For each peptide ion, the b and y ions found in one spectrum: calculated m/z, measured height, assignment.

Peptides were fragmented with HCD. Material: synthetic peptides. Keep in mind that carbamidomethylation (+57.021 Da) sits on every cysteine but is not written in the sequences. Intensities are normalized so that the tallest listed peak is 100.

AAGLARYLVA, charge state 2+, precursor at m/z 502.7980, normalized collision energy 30
mz[143.081] = 39 [b(2)]
mz[189.123] = 33 [y(2)]
mz[200.103] = 22 [b(3)]
mz[313.187] = 7 [b(4)]
mz[352.198] = 10 [b(7)^2]
mz[408.740] = 16 [b(8)^2]
mz[467.279] = 3 [y(9)^2]
mz[540.325] = 10 [b(6)]
mz[621.372] = 9 [y(5)]
mz[692.409] = 51 [y(6)]
mz[703.389] = 27 [b(7)]
mz[805.493] = 9 [y(7)]
mz[816.473] = 100 [b(8)]
mz[862.515] = 82 [y(8)]
mz[915.541] = 14 [b(9)]
mz[933.552] = 8 [y(9)]

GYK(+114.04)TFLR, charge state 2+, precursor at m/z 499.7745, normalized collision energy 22
mz[175.119] = 23 [y(1)]
mz[221.092] = 16 [b(2)]
mz[288.203] = 11 [y(2)]
mz[389.732] = 81 [y(5)^2]
mz[435.271] = 18 [y(3)]
mz[463.230] = 67 [b(3)]
mz[471.264] = 46 [y(6)^2]
mz[536.319] = 100 [y(4)]
mz[564.278] = 8 [b(4)]
mz[711.346] = 4 [b(5)]
mz[778.457] = 63 [y(5)]
mz[824.430] = 15 [b(6)]

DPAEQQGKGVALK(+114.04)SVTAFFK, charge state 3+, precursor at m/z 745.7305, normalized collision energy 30
mz[147.113] = 30 [y(1)]
mz[213.087] = 52 [b(2)]
mz[284.124] = 54 [b(3)]
mz[294.181] = 30 [y(2)]
mz[413.167] = 36 [b(4)]
mz[456.215] = 9 [b(9)^2]
mz[512.287] = 25 [y(4)]
mz[521.290] = 25 [y(8)^2]
mz[541.225] = 12 [b(5)]
mz[577.832] = 27 [y(9)^2]
mz[613.351] = 86 [y(10)^2]
mz[712.403] = 15 [y(6)]
mz[718.878] = 22 [b(13)^2]
mz[783.954] = 15 [y(14)^2]
mz[799.435] = 100 [y(7)]
mz[847.983] = 21 [y(15)^2]
mz[911.422] = 13 [b(9)]
mz[912.012] = 29 [y(16)^2]
mz[971.505] = 13 [b(18)^2]
mz[976.534] = 42 [y(17)^2]
mz[1010.490] = 17 [b(10)]
mz[1012.052] = 39 [y(18)^2]
mz[1041.573] = 48 [y(8)]
mz[1081.527] = 22 [b(11)]
mz[1154.657] = 30 [y(9)]
mz[1194.611] = 15 [b(12)]
mz[1225.694] = 13 [y(10)]
mz[1381.784] = 14 [y(12)]

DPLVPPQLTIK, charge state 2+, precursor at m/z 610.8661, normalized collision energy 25
mz[213.087] = 3 [b(2)]
mz[326.171] = 52 [b(3)]
mz[398.750] = 5 [y(7)^2]
mz[425.239] = 43 [b(4)]
mz[553.353] = 1 [y(10)^2]
mz[699.440] = 1 [y(6)]
mz[796.493] = 100 [y(7)]
mz[895.561] = 6 [y(8)]
mz[1008.645] = 2 [y(9)]